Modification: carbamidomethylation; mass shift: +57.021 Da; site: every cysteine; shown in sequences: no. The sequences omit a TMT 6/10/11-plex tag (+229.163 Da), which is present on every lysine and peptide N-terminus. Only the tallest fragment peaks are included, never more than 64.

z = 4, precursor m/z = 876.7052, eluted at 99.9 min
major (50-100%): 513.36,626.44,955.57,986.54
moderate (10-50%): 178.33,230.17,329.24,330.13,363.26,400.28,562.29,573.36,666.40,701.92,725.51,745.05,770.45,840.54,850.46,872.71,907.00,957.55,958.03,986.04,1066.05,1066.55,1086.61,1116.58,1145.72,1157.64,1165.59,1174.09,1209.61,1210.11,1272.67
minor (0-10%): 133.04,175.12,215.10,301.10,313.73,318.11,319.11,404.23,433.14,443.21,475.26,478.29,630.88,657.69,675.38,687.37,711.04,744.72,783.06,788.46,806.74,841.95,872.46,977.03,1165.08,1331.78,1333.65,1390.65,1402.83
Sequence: VAILVDDMADTCGTICHAADKLLSAGATR - 99%
Modifications: only the fixed ones; Formula: C142[13C]8H253N39[15N]2O48S3; Monoisotopic mass: 3502.7988 Da; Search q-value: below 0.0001; Measured neutral mass: 3502.792 Da; Residues whose order the peaks leave open: G13-T14, G26-T28
Ion assignments: C(cam) immonium at 133.04, y1+ at 175.12, internal VD at 215.10, whole tag at 230.17, internal TCG-H2O at 301.10, internal DMA at 318.11, internal TCG at 319.11, b1+ at 329.24, internal VDD at 330.13, b2+ at 400.28, y4+ at 404.23, internal DDMA at 433.14, internal LVDD at 443.21, y5+ at 475.26, b3+ at 513.36, y6+ at 562.29, y9++ at 573.36, b4+ at 626.44, y10++ at 630.88, y17+++ at 657.69, y11++ at 666.40, y7+ at 675.38, y12++ at 701.92, y18+++ at 711.04, b5+ at 725.51, y19+++ at 744.72, y19+++ isotope at 745.05, y13++ at 770.45, y20+++ at 783.06, y8+ at 788.46, y21+++ at 806.74, b6+ at 840.54, y14-NH3++ at 841.95, y14++ at 850.46, p-NH3++++ at 872.46, p-NH3++++ isotope at 872.71, y15++ at 907.00, b7+ at 955.57, y17-H2O++ at 977.03, y17++ at 986.04, y17++ isotope at 986.54, y18++ at 1066.05, y18++ isotope at 1066.55, b8+ at 1086.61, y19++ at 1116.58, y9+ at 1145.72, b9+ at 1157.64, y20-H2O++ at 1165.08, y20-NH3++ at 1165.59, y20++ at 1174.09, y21++ at 1209.61, y21++ isotope at 1210.11, b10+ at 1272.67, y11+ at 1331.78, y12+ at 1402.83

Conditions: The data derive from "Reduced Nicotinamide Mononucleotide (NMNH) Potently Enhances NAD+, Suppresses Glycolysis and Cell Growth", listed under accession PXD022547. The sample material stems from Homo sapiens. Proteins were proteolysed with trypsin. Spectra were acquired by HCD fragmentation; the instrument was Orbitrap Fusion Lumos.